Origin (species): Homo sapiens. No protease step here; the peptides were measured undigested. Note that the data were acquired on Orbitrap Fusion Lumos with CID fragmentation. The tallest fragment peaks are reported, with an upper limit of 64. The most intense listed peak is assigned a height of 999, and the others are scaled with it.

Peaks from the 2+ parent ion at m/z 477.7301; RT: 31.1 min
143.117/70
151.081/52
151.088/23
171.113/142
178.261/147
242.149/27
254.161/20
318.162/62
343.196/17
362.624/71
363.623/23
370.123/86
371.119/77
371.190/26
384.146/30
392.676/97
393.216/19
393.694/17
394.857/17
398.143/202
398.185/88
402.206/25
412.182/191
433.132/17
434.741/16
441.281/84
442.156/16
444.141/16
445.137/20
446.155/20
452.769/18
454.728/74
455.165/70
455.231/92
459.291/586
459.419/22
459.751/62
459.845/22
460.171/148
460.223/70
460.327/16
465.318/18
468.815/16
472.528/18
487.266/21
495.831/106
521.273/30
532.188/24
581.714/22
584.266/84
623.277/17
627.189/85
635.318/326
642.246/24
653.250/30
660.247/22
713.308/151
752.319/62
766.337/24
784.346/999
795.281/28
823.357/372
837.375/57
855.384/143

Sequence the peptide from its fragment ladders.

Precursor at m/z 477.7301 and 2+, hence neutral mass 953.446 Da.

y ladder from the C-terminus, baseline water + proton = 19.018:
y? 584.266: +565.248 = an unresolved gap
y? 713.308: +129.042 = E
y? 784.346: +71.038 = A
y? 855.384: +71.038 = A
Final y -> MH+: 99.07 = V

b ions read from the N-terminal end; the starting point is a proton (1.007):
b2 171.113: +170.106 = a mass that would fit A + V, or G + L/I
b3 242.149: +71.036 = A
b4 371.190: +129.041 = E
b6 623.277: +252.087 = a mass that would fit D + H
b7 752.319: +129.042 = E
b8 823.357: +71.038 = A
Interval from the last b ion to the full peptide (MH+ less H2O): 113.09 = L/I

These steps get as far as VAAE(252.087 Da)EAL, leaving the gaps open. Read L as L or I.

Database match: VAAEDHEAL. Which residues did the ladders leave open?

252.087 = DH (calculated 252.086)
Peptide mass: 953.445 Da (calculated).

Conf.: 99%
Assigned peaks: 143.117 a2+; 171.113 b2+; 242.149 b3+; 343.196 a4+; 371.190 b4+; 392.676 y7++; 412.182 b8++; 584.266 y5+; 623.277 b6+; 713.308 y6+; 752.319 b7+; 766.337 y7-H2O+; 784.346 y7+; 823.357 b8+; 837.375 y8-H2O+; 855.384 y8+